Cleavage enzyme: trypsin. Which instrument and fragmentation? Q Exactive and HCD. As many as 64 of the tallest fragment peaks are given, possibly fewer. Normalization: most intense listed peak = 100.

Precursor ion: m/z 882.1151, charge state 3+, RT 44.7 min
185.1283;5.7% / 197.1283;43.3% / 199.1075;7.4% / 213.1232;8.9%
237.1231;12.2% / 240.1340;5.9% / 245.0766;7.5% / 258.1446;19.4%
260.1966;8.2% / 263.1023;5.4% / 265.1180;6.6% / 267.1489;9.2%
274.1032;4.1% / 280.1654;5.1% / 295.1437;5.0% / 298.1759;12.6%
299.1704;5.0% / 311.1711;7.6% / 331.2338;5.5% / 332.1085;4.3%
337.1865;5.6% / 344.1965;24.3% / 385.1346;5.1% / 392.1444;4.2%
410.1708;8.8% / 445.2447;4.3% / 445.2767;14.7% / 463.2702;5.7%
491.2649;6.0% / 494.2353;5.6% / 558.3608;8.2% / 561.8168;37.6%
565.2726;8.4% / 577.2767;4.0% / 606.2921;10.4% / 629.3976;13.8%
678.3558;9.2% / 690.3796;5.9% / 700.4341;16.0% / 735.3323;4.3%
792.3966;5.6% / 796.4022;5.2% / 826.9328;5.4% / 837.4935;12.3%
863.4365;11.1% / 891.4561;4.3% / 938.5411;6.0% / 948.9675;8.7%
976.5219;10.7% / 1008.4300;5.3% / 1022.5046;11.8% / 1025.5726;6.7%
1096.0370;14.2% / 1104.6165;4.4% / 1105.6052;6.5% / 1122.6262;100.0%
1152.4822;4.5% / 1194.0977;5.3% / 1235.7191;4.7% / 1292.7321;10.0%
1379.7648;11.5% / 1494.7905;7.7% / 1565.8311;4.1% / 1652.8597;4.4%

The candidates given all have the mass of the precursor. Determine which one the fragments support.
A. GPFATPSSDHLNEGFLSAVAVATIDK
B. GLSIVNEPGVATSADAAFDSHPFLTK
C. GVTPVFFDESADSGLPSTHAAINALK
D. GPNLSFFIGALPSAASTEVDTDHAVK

GVTPVFFDESADSGLPSTHAAINALK (C). Matched b and y ions per candidate: 0 for A, 2 for B, 26 for C and 0 for D.

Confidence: very strong
Annotation: 260.1966 is y2; 331.2338 is y3; 445.2767 is y4; 558.3608 is y5; 629.3976 is y6; 700.4341 is y7; 837.4935 is y8; 938.5411 is y9; 1025.5726 is y10; 1122.6262 is y11; 561.8168 is y11²⁺; 1235.7191 is y12; 1292.7321 is y13; 1379.7648 is y14; 690.3796 is y14²⁺; 1494.7905 is y15; 1565.8311 is y16; 1652.8597 is y17; 826.9328 is y17²⁺; 891.4561 is y18²⁺; 948.9675 is y19²⁺; 1022.5046 is y20²⁺; 1096.0370 is y21²⁺; 1194.0977 is y23²⁺; 796.4022 is y23³⁺; 258.1446 is b3; 863.4365 is b8; 1104.6165 is y11-H2O; 1105.6052 is y11-NH3; 240.1340 is b3-H2O; 337.1865 is b4-H2O; 185.1283 is int AI; 197.1283 is int PV; 199.1075 is int TP; 245.0766 is int DE; 263.1023 is int FD; 267.1489 is int FF-CO; 274.1032 is int SAD; 280.1654 is int VTP-H2O; 295.1437 is int FF; 298.1759 is int VTP; 299.1704 is int AIN; 332.1085 is int DES; 344.1965 is int PVF; 392.1444 is int FDE; 410.1708 is int FFD; 445.2447 is int TPVF; 491.2649 is int PVFF; 494.2353 is int PSTHA; 565.2726 is int PSTHAA; 606.2921 is int PVFFD; 735.3323 is int PVFFDE